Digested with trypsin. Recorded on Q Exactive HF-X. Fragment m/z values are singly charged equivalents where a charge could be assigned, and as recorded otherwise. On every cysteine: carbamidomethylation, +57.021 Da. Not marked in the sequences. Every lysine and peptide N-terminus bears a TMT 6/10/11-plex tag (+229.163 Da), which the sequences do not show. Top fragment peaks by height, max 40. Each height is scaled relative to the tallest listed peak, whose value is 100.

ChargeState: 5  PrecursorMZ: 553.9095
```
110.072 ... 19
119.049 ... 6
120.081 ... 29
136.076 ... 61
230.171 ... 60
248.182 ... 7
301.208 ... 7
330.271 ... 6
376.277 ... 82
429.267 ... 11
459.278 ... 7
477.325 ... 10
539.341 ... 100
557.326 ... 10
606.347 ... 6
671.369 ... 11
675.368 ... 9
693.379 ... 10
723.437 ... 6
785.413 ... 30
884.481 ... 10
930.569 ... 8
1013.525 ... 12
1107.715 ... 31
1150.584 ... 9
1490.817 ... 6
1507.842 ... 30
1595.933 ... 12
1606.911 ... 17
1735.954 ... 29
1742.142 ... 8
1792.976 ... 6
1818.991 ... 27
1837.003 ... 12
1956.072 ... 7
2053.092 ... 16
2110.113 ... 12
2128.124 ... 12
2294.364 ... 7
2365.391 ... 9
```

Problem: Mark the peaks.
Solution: 110.072: immonium H, 120.081: immonium F, 136.076: immonium Y, 230.171: intact tag, 301.208: b(1), 376.277: y(1), 429.267: b(2), 539.341: y(2), 557.326: b(3), 671.369: b(4), 723.437: int(VEHK), 785.413: b(5), 884.481: b(6), 1013.525: b(7), 1150.584: b(8), 1490.817: b(9)-NH3, 1507.842: b(9), 1606.911: b(10), 1735.954: b(11), 1818.991: b(12)-H2O, 1837.003: b(12), 2053.092: b(14)-H2O, 2110.113: b(15)-H2O, 2128.124: b(15)

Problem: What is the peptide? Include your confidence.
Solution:
1. AQQNNVEHKVETFSGVYK, 99%

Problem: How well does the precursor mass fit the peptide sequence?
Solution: The calculated m/z comes out at 553.9096, for an error of -0.2 ppm.